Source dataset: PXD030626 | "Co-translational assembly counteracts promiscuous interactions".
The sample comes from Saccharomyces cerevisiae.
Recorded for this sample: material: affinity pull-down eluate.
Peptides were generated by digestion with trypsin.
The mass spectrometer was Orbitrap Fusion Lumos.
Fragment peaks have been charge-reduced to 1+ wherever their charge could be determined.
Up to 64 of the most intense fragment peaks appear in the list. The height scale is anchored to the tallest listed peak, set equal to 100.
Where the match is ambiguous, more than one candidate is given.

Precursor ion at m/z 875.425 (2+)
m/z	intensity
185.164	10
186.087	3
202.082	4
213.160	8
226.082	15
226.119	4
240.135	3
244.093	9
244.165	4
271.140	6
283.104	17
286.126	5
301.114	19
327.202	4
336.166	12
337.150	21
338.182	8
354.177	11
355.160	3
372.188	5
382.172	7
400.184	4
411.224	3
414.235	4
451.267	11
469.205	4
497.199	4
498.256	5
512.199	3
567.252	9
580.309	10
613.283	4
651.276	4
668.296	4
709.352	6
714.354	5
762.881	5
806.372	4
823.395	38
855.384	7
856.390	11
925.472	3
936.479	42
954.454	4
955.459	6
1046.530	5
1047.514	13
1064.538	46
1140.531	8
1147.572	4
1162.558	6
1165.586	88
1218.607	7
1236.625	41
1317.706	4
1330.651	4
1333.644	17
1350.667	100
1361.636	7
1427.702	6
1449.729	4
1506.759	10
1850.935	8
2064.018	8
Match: ENGVNATQINEELYR
Estimated confidence: almost certain
Mods: none
Molecular formula: C73H116N22O28
Theoretical neutral mass: 1748.8329 Da
Matched intensity: 73%
Bonds covered: 12 of 14
Organism: Saccharomyces cerevisiae
Stretches of unproven order: E1-N2, Y14-R15
Peak labels:
  186.087 int. NA
  226.082 b2-H2O
  244.093 b2
  271.140 int. NGV
  283.104 b3-H2O
  301.114 b3
  338.182 y2
  372.188 a4
  382.172 b4-H2O
  400.184 b4
  414.235 int. ATQI
  451.267 y3
  497.199 b5-NH3
  567.252 b6-H2O
  580.309 y4
  668.296 b7-H2O
  709.352 y5
  806.372 y6-NH3
  823.395 y6
  936.479 y7
  1046.530 y8-H2O
  1047.514 y8-NH3
  1064.538 y8
  1147.572 y9-H2O
  1165.586 y9
  1218.607 y10-H2O
  1236.625 y10
  1333.644 y11-NH3
  1350.667 y11
  1449.729 y12
  1506.759 y13